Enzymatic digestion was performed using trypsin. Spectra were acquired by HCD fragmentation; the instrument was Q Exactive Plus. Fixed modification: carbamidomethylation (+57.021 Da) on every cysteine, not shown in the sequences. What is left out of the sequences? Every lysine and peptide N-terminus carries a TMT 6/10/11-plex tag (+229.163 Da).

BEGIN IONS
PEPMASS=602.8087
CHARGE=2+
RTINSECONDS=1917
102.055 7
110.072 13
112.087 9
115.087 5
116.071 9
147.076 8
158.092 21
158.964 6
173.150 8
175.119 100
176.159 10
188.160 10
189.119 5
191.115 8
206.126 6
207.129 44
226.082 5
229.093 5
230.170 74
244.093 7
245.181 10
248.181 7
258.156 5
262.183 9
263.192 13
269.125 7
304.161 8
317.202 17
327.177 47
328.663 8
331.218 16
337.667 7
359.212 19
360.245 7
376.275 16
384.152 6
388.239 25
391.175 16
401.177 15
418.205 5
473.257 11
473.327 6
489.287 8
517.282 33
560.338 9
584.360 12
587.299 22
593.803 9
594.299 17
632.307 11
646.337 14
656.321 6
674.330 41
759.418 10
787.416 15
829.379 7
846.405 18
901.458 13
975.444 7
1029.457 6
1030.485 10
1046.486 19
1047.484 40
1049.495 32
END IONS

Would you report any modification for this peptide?
None.

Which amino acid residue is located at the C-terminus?
R (arginine).

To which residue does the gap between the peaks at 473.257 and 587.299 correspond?
The gap equals 114.042 and corresponds to asparagine (N), which has a residue mass of 114.043.

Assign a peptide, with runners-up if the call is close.
- ENNSLNER - 0.99

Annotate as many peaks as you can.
{"102.055": "imm(E)", "112.087": "imm(R-NH3)", "158.092": "y1-NH3", "175.119": "y1", "230.170": "tag ion", "304.161": "y2", "331.218": "a1", "359.212": "b1", "401.177": "y3-NH3", "418.205": "y3", "473.257": "b2", "587.299": "b3", "593.803": "parent-H2O^2+", "594.299": "parent-NH3^2+", "646.337": "a4", "656.321": "b4-H2O", "674.330": "b4", "759.418": "a5", "787.416": "b5", "829.379": "y7-NH3", "846.405": "y7", "901.458": "b6"}

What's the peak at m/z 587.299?
The peak at m/z 587.299 is b3: the first 3 residues (ENN), charge 1+.

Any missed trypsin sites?
No.

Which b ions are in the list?
b1, b2, b3, b4, b5 and b6.